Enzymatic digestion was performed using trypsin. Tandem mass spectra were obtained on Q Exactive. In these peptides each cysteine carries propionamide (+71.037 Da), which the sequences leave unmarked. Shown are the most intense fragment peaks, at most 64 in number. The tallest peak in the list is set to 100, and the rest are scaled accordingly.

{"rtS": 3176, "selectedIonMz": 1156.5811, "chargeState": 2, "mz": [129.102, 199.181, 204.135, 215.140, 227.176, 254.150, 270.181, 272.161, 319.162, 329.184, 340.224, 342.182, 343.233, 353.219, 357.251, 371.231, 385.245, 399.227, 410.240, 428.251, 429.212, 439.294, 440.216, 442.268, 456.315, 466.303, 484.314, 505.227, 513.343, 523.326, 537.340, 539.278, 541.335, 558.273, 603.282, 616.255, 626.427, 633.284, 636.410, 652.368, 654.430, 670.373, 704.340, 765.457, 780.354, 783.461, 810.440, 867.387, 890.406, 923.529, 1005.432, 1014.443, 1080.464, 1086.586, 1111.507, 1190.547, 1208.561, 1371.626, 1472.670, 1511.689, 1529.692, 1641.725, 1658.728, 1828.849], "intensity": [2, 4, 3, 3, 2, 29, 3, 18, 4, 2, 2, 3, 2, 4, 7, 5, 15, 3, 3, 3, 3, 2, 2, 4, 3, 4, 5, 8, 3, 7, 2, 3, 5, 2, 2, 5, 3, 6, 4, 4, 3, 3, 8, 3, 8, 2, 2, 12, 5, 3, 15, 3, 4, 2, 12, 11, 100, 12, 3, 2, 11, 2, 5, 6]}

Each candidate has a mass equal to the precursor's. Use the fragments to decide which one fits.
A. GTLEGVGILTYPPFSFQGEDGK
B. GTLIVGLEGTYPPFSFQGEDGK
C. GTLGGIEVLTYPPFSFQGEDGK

Answer: B

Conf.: near certain
Ion assignments:
| m/z | ion |
|---|---|
| 1208.561 | y11 |
| 254.150 | b3-H2O |
| 272.161 | b3 |
| 385.245 | b4 |
| 867.387 | y8 |
| 1371.626 | y12 |
| 1111.507 | y10 |
| 1190.547 | y11-H2O |
| 1529.692 | y14 |
| 505.227 | y5 |
| 780.354 | y7 |
| 704.340 | PPFSFQ internal |
| 357.251 | a4 |
| 523.326 | b6-H2O |
| 1828.849 | y17 |
| 633.284 | y6 |
| 541.335 | b6 |
| 484.314 | b5 |
| 616.255 | y6-NH3 |
| 1658.728 | y15 |
| 319.162 | y3 |
| 636.410 | b7-H2O |
| 466.303 | b5-H2O |
| 199.181 | LI-CO internal |
| 204.135 | y2 |
| 765.457 | b8-H2O |
| 270.181 | IVG internal |
| 429.212 | PPFS internal |
| 513.343 | a6 |
| 342.182 | PPF internal |
| 1472.670 | y13 |
| 399.227 | VGLE internal |
| 923.529 | b10-H2O |
| 215.140 | TL internal |
| 1086.586 | b11-H2O |
| 783.461 | b8 |
| 1511.689 | y14-H2O |
| 227.176 | LI internal |
| 129.102 | y1-H2O |